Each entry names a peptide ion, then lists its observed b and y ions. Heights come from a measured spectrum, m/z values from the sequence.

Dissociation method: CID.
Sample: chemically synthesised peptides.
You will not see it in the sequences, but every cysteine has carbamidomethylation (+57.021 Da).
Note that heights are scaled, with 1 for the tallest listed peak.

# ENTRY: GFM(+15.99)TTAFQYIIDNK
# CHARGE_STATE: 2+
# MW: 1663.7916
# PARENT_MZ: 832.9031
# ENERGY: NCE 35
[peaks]
m/z=261.156, RelativeIntensity=0.110, id=y2; m/z=352.133, RelativeIntensity=0.040, id=b3; m/z=376.183, RelativeIntensity=0.340, id=y3;
m/z=453.180, RelativeIntensity=0.050, id=b4; m/z=489.267, RelativeIntensity=0.530, id=y4; m/z=554.228, RelativeIntensity=0.080, id=b5;
m/z=602.351, RelativeIntensity=0.250, id=y5; m/z=606.817, RelativeIntensity=0.320, id=y10^2; m/z=625.265, RelativeIntensity=0.140, id=b6;
m/z=730.858, RelativeIntensity=0.290, id=y12^2; m/z=765.414, RelativeIntensity=0.430, id=y6; m/z=772.333, RelativeIntensity=0.170, id=b7;
m/z=804.392, RelativeIntensity=0.140, id=y13^2; m/z=893.473, RelativeIntensity=0.270, id=y7; m/z=900.392, RelativeIntensity=0.150, id=b8;
m/z=1040.541, RelativeIntensity=1.000, id=y8; m/z=1063.455, RelativeIntensity=0.190, id=b9; m/z=1111.578, RelativeIntensity=0.710, id=y9;
m/z=1176.539, RelativeIntensity=0.500, id=b10; m/z=1212.626, RelativeIntensity=0.210, id=y10; m/z=1289.623, RelativeIntensity=0.440, id=b11;
m/z=1313.674, RelativeIntensity=0.230, id=y11; m/z=1404.650, RelativeIntensity=0.120, id=b12; m/z=1518.693, RelativeIntensity=0.060, id=b13
END

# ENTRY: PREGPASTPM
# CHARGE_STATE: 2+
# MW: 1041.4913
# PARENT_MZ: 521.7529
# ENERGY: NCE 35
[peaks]
m/z=150.058, RelativeIntensity=0.020, id=y1; m/z=247.111, RelativeIntensity=0.960, id=y2; m/z=254.161, RelativeIntensity=0.040, id=b2;
m/z=348.159, RelativeIntensity=0.130, id=y3; m/z=383.204, RelativeIntensity=0.020, id=b3; m/z=398.701, RelativeIntensity=0.030, id=b8^2;
m/z=435.191, RelativeIntensity=0.010, id=y4; m/z=440.225, RelativeIntensity=0.020, id=b4; m/z=447.227, RelativeIntensity=0.280, id=b9^2;
m/z=603.281, RelativeIntensity=0.010, id=y6; m/z=608.315, RelativeIntensity=0.140, id=b6; m/z=695.347, RelativeIntensity=0.160, id=b7;
m/z=789.345, RelativeIntensity=0.020, id=y8; m/z=796.395, RelativeIntensity=1.000, id=b8; m/z=893.448, RelativeIntensity=0.080, id=b9
END

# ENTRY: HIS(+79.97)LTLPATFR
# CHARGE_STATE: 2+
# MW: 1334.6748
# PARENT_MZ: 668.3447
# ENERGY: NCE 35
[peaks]
m/z=251.150, RelativeIntensity=0.570, id=b2; m/z=296.166, RelativeIntensity=0.010, id=y5^2; m/z=322.187, RelativeIntensity=0.040, id=y2;
m/z=352.708, RelativeIntensity=0.010, id=y6^2; m/z=373.186, RelativeIntensity=0.010, id=b6^2; m/z=403.232, RelativeIntensity=0.010, id=y7^2;
m/z=418.149, RelativeIntensity=0.040, id=b3; m/z=421.712, RelativeIntensity=0.010, id=b7^2; m/z=423.235, RelativeIntensity=0.070, id=y3;
m/z=457.231, RelativeIntensity=0.010, id=b8^2; m/z=494.272, RelativeIntensity=0.060, id=y4; m/z=507.755, RelativeIntensity=0.020, id=b9^2;
m/z=531.233, RelativeIntensity=0.110, id=b4; m/z=543.273, RelativeIntensity=0.020, id=y9^2; m/z=581.289, RelativeIntensity=0.040, id=b10^2;
m/z=591.325, RelativeIntensity=1.000, id=y5; m/z=599.815, RelativeIntensity=0.030, id=y10^2; m/z=632.280, RelativeIntensity=0.100, id=b5;
m/z=704.409, RelativeIntensity=0.320, id=y6; m/z=745.364, RelativeIntensity=0.100, id=b6; m/z=805.457, RelativeIntensity=0.470, id=y7;
m/z=842.417, RelativeIntensity=0.010, id=b7; m/z=913.454, RelativeIntensity=0.020, id=b8; m/z=918.541, RelativeIntensity=0.360, id=y8;
m/z=1085.539, RelativeIntensity=0.350, id=y9; m/z=1161.570, RelativeIntensity=0.010, id=b10; m/z=1198.623, RelativeIntensity=0.020, id=y10
END

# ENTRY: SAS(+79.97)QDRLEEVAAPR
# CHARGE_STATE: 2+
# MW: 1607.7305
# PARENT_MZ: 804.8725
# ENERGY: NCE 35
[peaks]
m/z=272.172, RelativeIntensity=0.190, id=y2; m/z=326.075, RelativeIntensity=0.030, id=b3; m/z=343.209, RelativeIntensity=0.140, id=y3;
m/z=414.246, RelativeIntensity=0.170, id=y4; m/z=419.676, RelativeIntensity=0.020, id=b7^2; m/z=442.745, RelativeIntensity=0.020, id=y8^2;
m/z=484.198, RelativeIntensity=0.010, id=b8^2; m/z=513.314, RelativeIntensity=0.520, id=y5; m/z=520.796, RelativeIntensity=0.700, id=y9^2;
m/z=548.719, RelativeIntensity=0.050, id=b9^2; m/z=569.160, RelativeIntensity=0.020, id=b5; m/z=578.309, RelativeIntensity=0.140, id=y10^2;
m/z=598.253, RelativeIntensity=0.310, id=b10^2; m/z=633.772, RelativeIntensity=0.120, id=b11^2; m/z=642.357, RelativeIntensity=0.960, id=y6;
m/z=669.290, RelativeIntensity=0.060, id=b12^2; m/z=717.817, RelativeIntensity=0.200, id=b13^2; m/z=725.261, RelativeIntensity=0.110, id=b6;
m/z=725.838, RelativeIntensity=1.000, id=y12^2; m/z=761.357, RelativeIntensity=0.120, id=y13^2; m/z=771.400, RelativeIntensity=0.220, id=y7;
m/z=884.484, RelativeIntensity=0.100, id=y8; m/z=967.388, RelativeIntensity=0.100, id=b8; m/z=1040.585, RelativeIntensity=0.020, id=y9;
m/z=1096.431, RelativeIntensity=0.170, id=b9; m/z=1155.612, RelativeIntensity=0.020, id=y10; m/z=1195.499, RelativeIntensity=0.070, id=b10;
m/z=1266.536, RelativeIntensity=0.060, id=b11; m/z=1337.573, RelativeIntensity=0.130, id=b12
END

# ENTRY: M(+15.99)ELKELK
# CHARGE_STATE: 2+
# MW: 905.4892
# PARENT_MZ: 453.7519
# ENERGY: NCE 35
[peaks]
m/z=147.113, RelativeIntensity=0.211, id=y1; m/z=259.171, RelativeIntensity=0.105, id=y4^2; m/z=260.197, RelativeIntensity=0.790, id=y2;
m/z=277.085, RelativeIntensity=0.105, id=b2; m/z=380.699, RelativeIntensity=0.053, id=b6^2; m/z=389.239, RelativeIntensity=0.158, id=y3;
m/z=390.169, RelativeIntensity=0.368, id=b3; m/z=517.334, RelativeIntensity=0.158, id=y4; m/z=518.264, RelativeIntensity=0.158, id=b4;
m/z=630.419, RelativeIntensity=0.368, id=y5; m/z=647.307, RelativeIntensity=1.000, id=b5; m/z=759.461, RelativeIntensity=0.105, id=y6;
m/z=760.391, RelativeIntensity=0.316, id=b6
END

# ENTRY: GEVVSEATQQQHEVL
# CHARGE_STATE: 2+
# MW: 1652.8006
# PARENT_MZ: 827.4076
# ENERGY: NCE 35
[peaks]
m/z=286.140, RelativeIntensity=0.020, id=b3; m/z=385.208, RelativeIntensity=0.060, id=b4; m/z=491.751, RelativeIntensity=0.010, id=y8^2;
m/z=497.272, RelativeIntensity=0.030, id=y4; m/z=601.283, RelativeIntensity=0.040, id=b6; m/z=625.330, RelativeIntensity=0.070, id=y5;
m/z=635.307, RelativeIntensity=0.030, id=y11^2; m/z=672.320, RelativeIntensity=0.050, id=b7; m/z=684.841, RelativeIntensity=0.040, id=y12^2;
m/z=712.326, RelativeIntensity=0.500, id=b13^2; m/z=734.376, RelativeIntensity=0.050, id=y13^2; m/z=753.389, RelativeIntensity=0.630, id=y6;
m/z=761.860, RelativeIntensity=1.000, id=b14^2; m/z=773.368, RelativeIntensity=0.050, id=b8; m/z=881.448, RelativeIntensity=0.060, id=y7;
m/z=901.426, RelativeIntensity=0.090, id=b9; m/z=982.495, RelativeIntensity=0.090, id=y8; m/z=1029.485, RelativeIntensity=0.040, id=b10;
m/z=1053.532, RelativeIntensity=0.060, id=y9; m/z=1157.543, RelativeIntensity=0.060, id=b11; m/z=1182.575, RelativeIntensity=0.040, id=y10;
m/z=1269.607, RelativeIntensity=0.070, id=y11; m/z=1294.602, RelativeIntensity=0.010, id=b12; m/z=1368.675, RelativeIntensity=0.010, id=y12;
m/z=1423.645, RelativeIntensity=0.020, id=b13
END

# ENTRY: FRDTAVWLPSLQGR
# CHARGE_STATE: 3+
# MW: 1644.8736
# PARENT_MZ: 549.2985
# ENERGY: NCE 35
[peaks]
m/z=232.140, RelativeIntensity=0.010, id=y2; m/z=329.188, RelativeIntensity=0.410, id=y6^2; m/z=360.199, RelativeIntensity=0.040, id=y3;
m/z=385.730, RelativeIntensity=0.070, id=y7^2; m/z=438.722, RelativeIntensity=0.100, id=b7^2; m/z=473.283, RelativeIntensity=0.050, id=y4;
m/z=478.769, RelativeIntensity=0.030, id=y8^2; m/z=495.264, RelativeIntensity=0.810, id=b8^2; m/z=528.303, RelativeIntensity=0.010, id=y9^2;
m/z=560.315, RelativeIntensity=0.050, id=y5; m/z=587.306, RelativeIntensity=0.030, id=b10^2; m/z=643.848, RelativeIntensity=0.070, id=b11^2;
m/z=657.368, RelativeIntensity=1.000, id=y6; m/z=690.357, RelativeIntensity=0.050, id=b6; m/z=707.878, RelativeIntensity=0.040, id=b12^2;
m/z=770.452, RelativeIntensity=0.030, id=y7; m/z=876.436, RelativeIntensity=0.090, id=b7; m/z=989.520, RelativeIntensity=0.170, id=b8
END